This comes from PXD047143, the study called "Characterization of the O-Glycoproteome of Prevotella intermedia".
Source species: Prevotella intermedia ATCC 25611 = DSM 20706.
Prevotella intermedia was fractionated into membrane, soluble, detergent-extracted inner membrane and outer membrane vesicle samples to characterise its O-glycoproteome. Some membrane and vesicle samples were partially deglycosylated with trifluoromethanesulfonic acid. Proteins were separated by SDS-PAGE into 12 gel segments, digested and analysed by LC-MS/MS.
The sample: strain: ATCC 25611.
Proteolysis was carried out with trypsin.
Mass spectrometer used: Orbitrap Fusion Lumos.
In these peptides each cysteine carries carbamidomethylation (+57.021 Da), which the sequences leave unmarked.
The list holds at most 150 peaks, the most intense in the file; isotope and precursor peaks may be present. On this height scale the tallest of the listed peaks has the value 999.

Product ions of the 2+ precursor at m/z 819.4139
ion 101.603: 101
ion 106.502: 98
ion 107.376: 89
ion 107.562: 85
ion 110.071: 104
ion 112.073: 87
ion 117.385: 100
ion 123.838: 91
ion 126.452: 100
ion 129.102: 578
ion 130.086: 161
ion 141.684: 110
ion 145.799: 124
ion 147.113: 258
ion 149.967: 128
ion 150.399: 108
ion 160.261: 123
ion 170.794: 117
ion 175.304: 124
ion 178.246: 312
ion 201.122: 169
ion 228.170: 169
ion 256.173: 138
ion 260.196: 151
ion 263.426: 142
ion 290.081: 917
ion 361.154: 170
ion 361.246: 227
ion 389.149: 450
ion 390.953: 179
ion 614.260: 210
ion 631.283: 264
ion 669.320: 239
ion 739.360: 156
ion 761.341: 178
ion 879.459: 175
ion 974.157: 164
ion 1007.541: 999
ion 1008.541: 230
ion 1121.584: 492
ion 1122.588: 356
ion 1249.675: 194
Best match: CEVKNPTYEGVTLK
Match confidence: secure
Formula: C71H116N18O24S
Calculated mass: 1636.8131 Da
Explained intensity: 64%
Observed mass: 1636.813 Da
Residues whose order the peaks leave open: C1-E2, P6-V11
Explained peaks: 147.113 y1 | 260.196 y2 | 361.246 y3 | 1007.541 y9 | 1121.584 y10 | 1249.675 y11 | 290.081 b2 | 389.149 b3 | 631.283 b5 | 129.102 y1-H2O | 130.086 y1-NH3 | 614.260 b5-NH3 | 361.154 a3 | 201.122 int VT | 228.170 int VK | 1008.541 y9 13C | 1122.588 y10 13C